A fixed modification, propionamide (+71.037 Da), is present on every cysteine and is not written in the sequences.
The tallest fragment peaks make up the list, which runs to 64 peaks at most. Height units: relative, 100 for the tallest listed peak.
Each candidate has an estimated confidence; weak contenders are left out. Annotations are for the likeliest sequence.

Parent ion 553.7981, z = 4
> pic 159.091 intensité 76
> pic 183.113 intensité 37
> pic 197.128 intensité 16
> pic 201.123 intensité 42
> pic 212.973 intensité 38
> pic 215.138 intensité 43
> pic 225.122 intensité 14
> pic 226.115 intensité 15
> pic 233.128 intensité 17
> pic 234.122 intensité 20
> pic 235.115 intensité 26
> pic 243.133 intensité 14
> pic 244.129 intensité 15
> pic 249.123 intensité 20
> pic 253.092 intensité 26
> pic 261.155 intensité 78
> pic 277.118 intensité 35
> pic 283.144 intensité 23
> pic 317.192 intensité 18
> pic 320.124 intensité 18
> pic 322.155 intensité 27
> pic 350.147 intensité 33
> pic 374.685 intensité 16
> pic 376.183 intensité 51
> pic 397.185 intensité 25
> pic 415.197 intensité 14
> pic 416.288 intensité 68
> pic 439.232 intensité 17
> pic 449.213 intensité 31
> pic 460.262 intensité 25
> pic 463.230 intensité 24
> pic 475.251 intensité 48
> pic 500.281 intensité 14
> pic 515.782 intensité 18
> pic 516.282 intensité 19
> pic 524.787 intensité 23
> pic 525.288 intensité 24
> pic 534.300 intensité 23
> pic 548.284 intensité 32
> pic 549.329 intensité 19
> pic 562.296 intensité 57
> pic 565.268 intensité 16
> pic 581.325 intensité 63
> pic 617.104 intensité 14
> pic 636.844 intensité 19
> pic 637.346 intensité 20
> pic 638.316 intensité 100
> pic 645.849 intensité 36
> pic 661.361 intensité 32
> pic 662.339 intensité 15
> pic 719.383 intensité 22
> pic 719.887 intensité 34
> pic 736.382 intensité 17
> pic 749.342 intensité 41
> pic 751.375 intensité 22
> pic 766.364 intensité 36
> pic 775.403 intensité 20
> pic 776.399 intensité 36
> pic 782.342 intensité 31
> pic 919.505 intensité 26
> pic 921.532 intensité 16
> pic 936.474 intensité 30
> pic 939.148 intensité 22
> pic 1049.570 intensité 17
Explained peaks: 416.288 (y4), 919.505 (y8), 460.262 (y8++), 524.787 (y9++), 581.325 (y10++), 645.849 (y11++), 719.383 (y12++), 776.399 (y13++), 463.230 (b4), 562.296 (b5), 661.361 (b6), 775.403 (b7), 515.782 (y9-H2O++), 516.282 (y9-NH3++), 549.329 (y10-CH4SO++), 636.844 (y11-H2O++), 637.346 (y11-NH3++), 638.316 (b11-H2O++), 534.300 (a5), 350.147 (internal-PHD), 449.213 (internal-PHDV), 548.284 (internal-PHDVV), 525.288 (y9++ isotope), 719.887 (y12++ isotope)
Putative peptide: LPHDVVNFEIELM(+15.99)KDLGVK - almost certain
Modified residues: oxidation on M13
Formula: C100H162N24O30S
Monoisotopic mass: 2211.1609 Da
Precursor mass error: +1.1 ppm
Explained intensity: 43%
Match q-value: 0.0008
Organism: Bos taurus
Measured neutral mass: 2211.163 Da
Further peaks fit a co-eluting peptide: EVWYFGLQYVDNK (3+), giving 261.155 (y2), 376.183 (y3), 415.197 (b3), 475.251 (y4), 766.364 (y6), 782.342 (b6), 936.474 (y8)

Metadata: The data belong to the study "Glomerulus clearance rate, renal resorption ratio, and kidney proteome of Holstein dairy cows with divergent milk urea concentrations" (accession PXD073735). Organism: Bos taurus. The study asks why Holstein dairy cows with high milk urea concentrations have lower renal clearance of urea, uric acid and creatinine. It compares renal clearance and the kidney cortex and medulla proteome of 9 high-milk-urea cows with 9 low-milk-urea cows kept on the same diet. The sample: strain: German Holstein; material: kidney cortex and medulla; medium: total mixed ration, 15% crude protein. The digest was prepared with trypsin. Data acquired on Q Exactive HF.